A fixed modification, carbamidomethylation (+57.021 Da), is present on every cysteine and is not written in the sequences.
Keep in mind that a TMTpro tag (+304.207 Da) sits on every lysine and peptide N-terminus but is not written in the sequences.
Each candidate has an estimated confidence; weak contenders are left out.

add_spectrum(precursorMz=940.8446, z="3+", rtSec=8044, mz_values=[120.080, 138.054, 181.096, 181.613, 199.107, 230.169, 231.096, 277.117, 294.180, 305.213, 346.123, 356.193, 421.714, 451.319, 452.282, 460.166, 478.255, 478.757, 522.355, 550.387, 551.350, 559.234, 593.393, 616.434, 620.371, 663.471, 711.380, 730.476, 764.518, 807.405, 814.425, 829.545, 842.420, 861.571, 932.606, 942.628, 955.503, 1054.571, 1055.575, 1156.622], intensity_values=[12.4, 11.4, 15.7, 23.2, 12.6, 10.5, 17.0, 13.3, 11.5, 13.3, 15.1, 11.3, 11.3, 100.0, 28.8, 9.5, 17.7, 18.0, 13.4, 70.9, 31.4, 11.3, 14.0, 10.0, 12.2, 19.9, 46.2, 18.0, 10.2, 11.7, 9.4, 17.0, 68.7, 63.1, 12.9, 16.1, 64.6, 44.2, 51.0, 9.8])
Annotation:
- 451.32: y1 +K
- 550.39: y2 +V
- 663.47: y3 +I
- 764.52: y4 +T
- 861.57: y5 +P
- 932.61: y6 +A
- 1055.58: y16²⁺
- 452.28: b1 +F
- 551.35: b2 +V
- 711.38: b3 +C
- 842.42: b4 +M
- 955.50: b5 +L
- 1054.57: b6 +V
- 814.43: a4
- 181.10: int(PT-H2O)
- 199.11: int(PT)
- 231.10: int(TE)
- 277.12: int(FE)
- 346.12: int(TED)
- 460.17: int(TEDN)
- 120.08: imm. F
- 305.21: intact tag
Candidate: FVCMLVTEDNVFEAPTIVK
Match probability: 99%
Other possibilities: none
Modified residues: only the fixed ones
Theoretical neutral mass: 2819.5099 Da
Error: +0.7 ppm
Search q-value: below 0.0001
Protein: CD166 antigen (ALCAM, Q13740)
Neutral mass: 2819.512 Da
Residues whose order the peaks leave open: T7-E13
Probably mixed in: VLVNVLTSDQTEDVLEAVAAK [z=3] - y2 522.36, y3 593.39, b3 616.43, b4 730.48, b5 829.55, b6 942.63

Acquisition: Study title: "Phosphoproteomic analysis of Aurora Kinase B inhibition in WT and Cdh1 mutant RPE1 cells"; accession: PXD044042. Origin (species): Homo sapiens. Proteolysis: trypsin. Data were collected with HCD fragmentation on Orbitrap Eclipse.